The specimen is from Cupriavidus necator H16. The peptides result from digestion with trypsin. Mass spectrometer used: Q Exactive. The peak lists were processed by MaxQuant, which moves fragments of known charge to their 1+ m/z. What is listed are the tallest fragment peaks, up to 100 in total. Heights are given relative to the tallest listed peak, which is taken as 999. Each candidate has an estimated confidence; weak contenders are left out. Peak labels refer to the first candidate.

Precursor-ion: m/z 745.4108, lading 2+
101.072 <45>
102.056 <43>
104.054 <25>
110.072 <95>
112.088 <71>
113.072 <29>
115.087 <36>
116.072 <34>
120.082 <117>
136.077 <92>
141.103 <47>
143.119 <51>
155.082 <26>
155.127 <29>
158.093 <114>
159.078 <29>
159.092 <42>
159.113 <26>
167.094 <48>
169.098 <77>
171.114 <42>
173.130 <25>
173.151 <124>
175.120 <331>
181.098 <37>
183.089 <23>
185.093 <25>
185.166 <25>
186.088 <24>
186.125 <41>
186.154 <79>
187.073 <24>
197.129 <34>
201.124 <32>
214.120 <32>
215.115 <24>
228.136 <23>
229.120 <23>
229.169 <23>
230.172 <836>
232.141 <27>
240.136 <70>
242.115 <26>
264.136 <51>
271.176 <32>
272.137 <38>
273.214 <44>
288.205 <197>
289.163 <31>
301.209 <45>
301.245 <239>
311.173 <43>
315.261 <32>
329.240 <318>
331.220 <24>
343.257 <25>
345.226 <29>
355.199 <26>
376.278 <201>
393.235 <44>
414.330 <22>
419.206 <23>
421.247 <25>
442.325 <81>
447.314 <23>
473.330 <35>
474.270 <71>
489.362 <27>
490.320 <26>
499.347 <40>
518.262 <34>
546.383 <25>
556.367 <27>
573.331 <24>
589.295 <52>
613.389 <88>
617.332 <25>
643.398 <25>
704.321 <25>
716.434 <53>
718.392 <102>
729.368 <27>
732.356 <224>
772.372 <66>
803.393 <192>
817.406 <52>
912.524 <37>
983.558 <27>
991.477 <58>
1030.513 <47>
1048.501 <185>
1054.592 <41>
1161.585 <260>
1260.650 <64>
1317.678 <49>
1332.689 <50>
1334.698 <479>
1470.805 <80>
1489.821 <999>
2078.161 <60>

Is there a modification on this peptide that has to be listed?
Yes, namely a TMT 6/10/11-plex tag on the N-terminus.

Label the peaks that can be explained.
imm. M 104.054, imm. R-NH3 112.088, imm. F 120.082, y1-NH3 158.093, y1 175.120, internal AAA 214.120, y2-NH3 215.115, internal IGG 228.136, tag ion 230.172, y2 232.141, internal PAA 240.136, y3-NH3 272.137, y3 289.163, a1 301.245, internal PAAA 311.173, b1 329.240, a2 414.330, y4-NH3 419.206, b2 442.325, b3 499.347, b4 556.367, b5 613.389, y8-NH3 729.368, b8 912.524, b9 983.558, y11 991.477, y12 1048.501, b10 1054.592, y13 1161.585, precursor 1489.821

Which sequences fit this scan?
(tmt)-VIGGGMPAAAFGGR [0.99]

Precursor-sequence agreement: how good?
By calculation the m/z is 745.4110, which means an error of -0.2 ppm.

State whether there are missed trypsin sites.
No.

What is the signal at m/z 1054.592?
It is b10 at m/z 1054.592: the first 10 residues (VIGGGMPAAA), charge 1+.

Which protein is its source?
Glutamate-1-semialdehyde 2,1-aminomutase (hemL, Q0KDN9), residues 271 to 284.